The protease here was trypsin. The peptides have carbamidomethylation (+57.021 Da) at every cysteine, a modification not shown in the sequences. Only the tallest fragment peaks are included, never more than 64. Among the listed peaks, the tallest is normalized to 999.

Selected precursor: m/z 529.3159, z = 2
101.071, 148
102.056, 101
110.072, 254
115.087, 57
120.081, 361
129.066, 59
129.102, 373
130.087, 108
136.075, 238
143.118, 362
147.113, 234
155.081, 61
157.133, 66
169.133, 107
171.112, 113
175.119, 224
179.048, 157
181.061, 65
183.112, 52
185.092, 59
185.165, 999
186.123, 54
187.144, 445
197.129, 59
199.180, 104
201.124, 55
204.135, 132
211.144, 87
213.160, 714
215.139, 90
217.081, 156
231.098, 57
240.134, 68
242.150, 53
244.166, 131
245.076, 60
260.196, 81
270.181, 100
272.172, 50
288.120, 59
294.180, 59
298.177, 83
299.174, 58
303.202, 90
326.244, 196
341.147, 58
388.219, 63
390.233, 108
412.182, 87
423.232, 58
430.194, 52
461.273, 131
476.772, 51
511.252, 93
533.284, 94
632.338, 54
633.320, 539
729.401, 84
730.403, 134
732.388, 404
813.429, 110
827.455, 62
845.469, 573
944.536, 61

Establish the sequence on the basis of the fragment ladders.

The 2+ precursor at m/z 529.3159 corresponds to a neutral mass of 1056.617 Da.

The y series is read from the C-terminus and starts from water plus a proton (19.018):
y1 147.113: +128.095 = K
y2 204.135: +57.022 = G
y3 303.202: +99.067 = V
y4 390.233: +87.031 = S
y5 461.273: +71.040 = A
y7 633.320: +172.047 = maybe D + G; order not shown
y8 732.388: +99.068 = V
y9 845.469: +113.081 = L/I
y10 944.536: +99.067 = V
Subtract the last y ion from the whole peptide (MH+): 113.09 = L/I

b ladder as read from the N-terminus, with a proton (1.007) as the base:
b2 213.160: +212.153 = maybe L/I + V; order not shown
b3 326.244: +113.084 = L/I

So far the sequence reads LVLV[172.047]ASVGK, with masses in place of the unread parts. Leu and Ile weigh the same, so both are written L.

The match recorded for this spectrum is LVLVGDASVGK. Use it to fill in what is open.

172.047 = GD (calculated 172.048)
The peptide's calculated mass is 1056.618 Da.

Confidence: very high, 99%
Peak assignments: 147.113 = y1, 204.135 = y2, 303.202 = y3, 390.233 = y4, 461.273 = y5, 633.320 = y7, 732.388 = y8, 845.469 = y9, 944.536 = y10, 213.160 = b2, 326.244 = b3, 129.102 = y1-H2O, 130.087 = y1-NH3, 186.123 = y2-H2O, 827.455 = y9-H2O, 185.165 = a2, 270.181 = int. LVG